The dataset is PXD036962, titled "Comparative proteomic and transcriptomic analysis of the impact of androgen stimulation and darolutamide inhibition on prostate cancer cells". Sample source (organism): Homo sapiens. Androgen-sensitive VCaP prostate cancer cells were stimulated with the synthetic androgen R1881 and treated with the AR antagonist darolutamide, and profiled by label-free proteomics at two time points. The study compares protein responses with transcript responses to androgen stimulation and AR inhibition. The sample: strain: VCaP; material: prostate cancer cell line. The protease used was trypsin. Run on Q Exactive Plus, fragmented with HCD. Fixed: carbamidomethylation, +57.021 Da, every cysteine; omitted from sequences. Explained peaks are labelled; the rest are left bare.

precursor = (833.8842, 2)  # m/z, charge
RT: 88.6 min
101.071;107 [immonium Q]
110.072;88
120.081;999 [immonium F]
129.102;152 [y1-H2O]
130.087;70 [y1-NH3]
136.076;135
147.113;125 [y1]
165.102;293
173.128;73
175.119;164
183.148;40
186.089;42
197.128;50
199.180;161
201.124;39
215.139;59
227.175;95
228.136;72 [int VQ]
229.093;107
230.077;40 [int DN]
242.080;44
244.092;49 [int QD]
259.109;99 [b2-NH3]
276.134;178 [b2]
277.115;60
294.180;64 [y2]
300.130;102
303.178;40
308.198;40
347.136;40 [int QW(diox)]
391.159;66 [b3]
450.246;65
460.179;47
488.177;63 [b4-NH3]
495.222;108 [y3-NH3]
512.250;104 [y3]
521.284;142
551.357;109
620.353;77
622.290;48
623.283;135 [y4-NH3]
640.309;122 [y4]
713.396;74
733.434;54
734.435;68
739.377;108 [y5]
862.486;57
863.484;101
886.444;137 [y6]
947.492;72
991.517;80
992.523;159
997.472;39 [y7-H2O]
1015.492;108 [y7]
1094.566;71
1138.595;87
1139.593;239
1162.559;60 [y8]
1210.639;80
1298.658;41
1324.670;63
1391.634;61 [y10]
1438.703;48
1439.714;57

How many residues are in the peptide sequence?
Peptide length = 12 residues.

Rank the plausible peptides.
1. FQDNFEFVQW(diox)FK | 0.90

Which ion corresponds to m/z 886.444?
m/z 886.444: y6, the last 6 residues (FVQWFK), charge 1+.

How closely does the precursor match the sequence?
From the calculated m/z, 833.8805, an error of +4.5 ppm follows.

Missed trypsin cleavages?
The peptide contains none.

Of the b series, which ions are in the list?
b2 and b3.